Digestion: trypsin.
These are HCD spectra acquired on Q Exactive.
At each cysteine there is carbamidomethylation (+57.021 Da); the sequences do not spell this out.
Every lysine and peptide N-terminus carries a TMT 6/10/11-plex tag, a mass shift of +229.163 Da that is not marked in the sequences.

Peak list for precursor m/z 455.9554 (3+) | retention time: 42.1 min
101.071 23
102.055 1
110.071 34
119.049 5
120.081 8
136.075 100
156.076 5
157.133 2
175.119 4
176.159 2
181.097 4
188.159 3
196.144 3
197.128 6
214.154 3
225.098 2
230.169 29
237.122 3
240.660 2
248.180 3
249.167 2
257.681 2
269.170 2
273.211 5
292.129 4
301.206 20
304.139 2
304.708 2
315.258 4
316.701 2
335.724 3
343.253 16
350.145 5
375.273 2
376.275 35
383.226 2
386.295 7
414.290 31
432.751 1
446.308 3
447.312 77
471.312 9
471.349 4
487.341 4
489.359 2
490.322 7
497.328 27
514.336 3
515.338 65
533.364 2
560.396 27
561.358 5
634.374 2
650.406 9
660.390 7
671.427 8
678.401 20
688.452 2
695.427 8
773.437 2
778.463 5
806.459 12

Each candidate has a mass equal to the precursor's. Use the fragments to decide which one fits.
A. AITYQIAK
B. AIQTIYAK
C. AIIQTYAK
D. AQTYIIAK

A (AITYQIAK). The counts of b and y ions that match are 9 for A, 4 for B, 4 for C and 5 for D.

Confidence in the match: 99%
Fragment ions:
  101.071 Imm-Q
  136.075 Imm-Y
  230.169 whole tag
  273.211 a1
  292.129 YQ internal
  301.206 b1
  376.275 y1
  386.295 a2
  414.290 b2
  447.312 y2
  487.341 a3
  497.328 b3-H2O
  515.338 b3
  560.396 y3
  650.406 a4
  660.390 b4-H2O
  671.427 y4-NH3
  678.401 b4
  688.452 y4
  778.463 a5
  806.459 b5